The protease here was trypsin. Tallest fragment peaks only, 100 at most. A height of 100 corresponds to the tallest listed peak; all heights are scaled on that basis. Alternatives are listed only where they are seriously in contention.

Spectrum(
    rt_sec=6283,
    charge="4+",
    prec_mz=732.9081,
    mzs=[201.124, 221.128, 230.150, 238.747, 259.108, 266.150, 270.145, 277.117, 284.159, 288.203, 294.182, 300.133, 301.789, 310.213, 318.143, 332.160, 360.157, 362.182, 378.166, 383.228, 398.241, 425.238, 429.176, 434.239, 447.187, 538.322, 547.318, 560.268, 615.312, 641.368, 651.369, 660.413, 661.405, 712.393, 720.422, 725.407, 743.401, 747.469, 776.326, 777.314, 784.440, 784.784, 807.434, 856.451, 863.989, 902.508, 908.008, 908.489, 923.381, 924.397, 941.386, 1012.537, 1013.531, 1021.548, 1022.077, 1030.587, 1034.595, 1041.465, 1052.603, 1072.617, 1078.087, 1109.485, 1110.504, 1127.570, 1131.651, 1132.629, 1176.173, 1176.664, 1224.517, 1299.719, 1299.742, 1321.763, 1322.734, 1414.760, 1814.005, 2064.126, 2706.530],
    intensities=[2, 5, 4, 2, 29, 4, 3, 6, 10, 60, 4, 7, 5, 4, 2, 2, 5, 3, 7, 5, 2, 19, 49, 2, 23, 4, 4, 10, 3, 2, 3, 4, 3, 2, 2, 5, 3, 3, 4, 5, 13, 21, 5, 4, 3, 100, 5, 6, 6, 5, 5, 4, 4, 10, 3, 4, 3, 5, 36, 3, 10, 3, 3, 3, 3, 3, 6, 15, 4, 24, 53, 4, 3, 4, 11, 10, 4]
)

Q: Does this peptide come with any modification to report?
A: Yes. Present: acetylation on the N-terminus.

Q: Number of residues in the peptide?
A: Peptide length = 27 residues.

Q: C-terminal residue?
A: That is arginine (R).

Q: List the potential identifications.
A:
1. [Acetyl]-SFTSIPVLDLSLAKDPATKPAFLADLR [firm]

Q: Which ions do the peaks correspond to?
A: 201.124 = int. SI, 230.150 = int. TK, 259.108 = b2-H2O, 270.145 = int. PAT, 277.117 = b2, 288.203 = y2, 294.182 = y5++, 310.213 = int. IPV, 360.157 = b3-H2O, 378.166 = b3, 398.241 = int. PATK, 425.238 = int. PVLD, 447.187 = b4-H2O, 538.322 = int. PVLDL, 560.268 = b5-H2O, 615.312 = int. PAFLAD, 641.368 = y12-H2O++, 784.440 = y22+++, 863.989 = y16++, 902.508 = y8, 1021.548 = y19++, 1030.587 = y9, 1131.651 = y10, 1176.173 = y22++, 1299.742 = y12, 1414.760 = y13, 1814.005 = y17